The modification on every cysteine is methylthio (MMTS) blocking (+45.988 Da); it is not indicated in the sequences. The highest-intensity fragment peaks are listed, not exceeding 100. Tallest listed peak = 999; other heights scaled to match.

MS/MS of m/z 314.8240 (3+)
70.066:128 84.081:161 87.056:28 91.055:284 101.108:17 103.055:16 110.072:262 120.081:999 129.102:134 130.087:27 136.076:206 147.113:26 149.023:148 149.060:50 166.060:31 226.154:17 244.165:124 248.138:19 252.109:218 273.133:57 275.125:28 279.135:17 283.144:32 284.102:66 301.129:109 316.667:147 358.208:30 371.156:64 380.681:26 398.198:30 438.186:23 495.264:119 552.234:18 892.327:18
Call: FYHHNPK
Confidence: secure
Alternatives: nothing close
Modified residues: none; Explained intensity: 80%; Cleavages seen: 6 of 6; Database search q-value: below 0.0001; Protein: 2-hydroxy-palmitic acid dioxygenase MPO1 (MPO1, P25338); Protein positions: 17-23; Organism: Saccharomyces cerevisiae; Neutral mass: 941.450 Da
Assignments: y1 +K 147.11, y2 +P 244.17, y3 +N 358.21, y4 +H 495.26, y4(2+) 248.14, y5(2+) +H 316.67, y6(2+) +Y 398.20, y1-H2O 129.10, y1-NH3 130.09, y2-H2O 226.15, a2 283.14, int(HN) 252.11, int(YH-CO) 273.13, int(HH) 275.13, int(YH) 301.13, int(YHH) 438.19, int(YHHN) 552.23, imm. P 70.07, imm. K-NH3 84.08, imm. N 87.06, imm. K 101.11, imm. H 110.07, imm. F 120.08, imm. Y 136.08

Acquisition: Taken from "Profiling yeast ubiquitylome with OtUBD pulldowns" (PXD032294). In terms of species, the sample is from Saccharomyces cerevisiae. Yeast grown in YPD to mid-log phase and lysed by cryogrinding with NEM. Lysate was native or urea-denatured, then pulled down with OtUBD or control resin and eluted with glycine pH 2.5. Proteins were MMTS-alkylated, trypsin-digested and analysed by LC-MS/MS on a Q Exactive. The sample: material: whole cell lysate, affinity pulldown eluate; medium: YPD; time: mid-exponential phase. enzyme=trypsin. Recorded on Q Exactive.